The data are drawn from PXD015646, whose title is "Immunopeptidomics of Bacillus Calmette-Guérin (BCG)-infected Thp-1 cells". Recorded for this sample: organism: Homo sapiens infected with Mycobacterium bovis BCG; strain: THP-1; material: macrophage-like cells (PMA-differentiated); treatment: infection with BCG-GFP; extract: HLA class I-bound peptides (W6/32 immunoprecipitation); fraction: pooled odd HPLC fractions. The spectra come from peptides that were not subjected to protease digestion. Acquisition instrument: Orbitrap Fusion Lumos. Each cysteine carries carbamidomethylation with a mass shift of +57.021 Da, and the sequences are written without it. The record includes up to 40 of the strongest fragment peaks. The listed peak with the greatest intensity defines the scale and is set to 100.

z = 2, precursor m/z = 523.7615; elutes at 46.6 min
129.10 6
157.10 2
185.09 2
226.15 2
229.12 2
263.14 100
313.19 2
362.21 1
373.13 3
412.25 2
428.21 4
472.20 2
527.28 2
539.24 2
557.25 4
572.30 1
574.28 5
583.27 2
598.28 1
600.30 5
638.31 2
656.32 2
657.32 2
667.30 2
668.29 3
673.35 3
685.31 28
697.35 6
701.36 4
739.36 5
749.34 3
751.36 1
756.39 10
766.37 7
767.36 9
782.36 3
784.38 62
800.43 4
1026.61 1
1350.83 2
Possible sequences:
1. SPKDEQVPF [99%]
Modifications: none; Formula: C47H71N11O16; Backbone bonds with an ion: 6 of 8; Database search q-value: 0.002; Residues whose order the peaks leave open: S1-P2, P8-F9
Annotated peaks: 263.14 y2 | 362.21 y3 | 185.09 b2 | 313.19 b3 | 428.21 b4 | 557.25 b5 | 685.31 b6 | 784.38 b7 | 539.24 b5-18 | 667.30 b6-18 | 668.29 b6-17 | 766.37 b7-18 | 767.36 b7-17 | 157.10 a2 | 657.32 a6 | 756.39 a7 | 226.15 internal PK | 373.13 internal DEQ | 472.20 internal DEQV | 598.28 internal PKDEQ | 697.35 internal PKDEQV